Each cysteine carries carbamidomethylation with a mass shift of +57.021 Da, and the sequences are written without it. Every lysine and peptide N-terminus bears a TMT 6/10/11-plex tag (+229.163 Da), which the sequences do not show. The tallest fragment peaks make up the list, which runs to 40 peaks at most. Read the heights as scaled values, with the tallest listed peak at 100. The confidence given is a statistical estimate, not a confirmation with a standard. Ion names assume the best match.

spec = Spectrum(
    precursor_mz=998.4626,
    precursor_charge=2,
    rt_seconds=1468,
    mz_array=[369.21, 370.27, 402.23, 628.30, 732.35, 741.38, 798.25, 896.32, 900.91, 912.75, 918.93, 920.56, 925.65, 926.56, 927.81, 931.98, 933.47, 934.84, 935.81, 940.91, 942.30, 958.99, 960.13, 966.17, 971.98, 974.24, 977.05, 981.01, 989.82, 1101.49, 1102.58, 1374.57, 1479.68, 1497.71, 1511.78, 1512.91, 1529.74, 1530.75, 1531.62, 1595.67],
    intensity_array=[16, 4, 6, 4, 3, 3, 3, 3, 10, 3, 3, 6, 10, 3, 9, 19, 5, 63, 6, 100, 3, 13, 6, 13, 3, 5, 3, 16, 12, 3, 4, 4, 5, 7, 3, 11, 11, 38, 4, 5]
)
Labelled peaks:
369.21 → y3
370.27 → y3 isotope
402.23 → b2
628.30 → b4
741.38 → b5
1101.49 → b9
1479.68 → y14-18
1497.71 → y14
1529.74 → b14-98
What it could be:
1. ATPELGSSENSASS(ph)PPR, 70%
2. ATPELGSSENS(ph)ASSPPR, 10%
3. ATPELGSSENSAS(ph)SPPR, 10%
Species: Homo sapiens
Neutral mass: 1994.911 Da

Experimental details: Taxonomy: Homo sapiens. Protease for the digest: trypsin. How were the spectra acquired? On Orbitrap Fusion Lumos, using CID. MS2 resolution: low (0.5 m/z tolerance).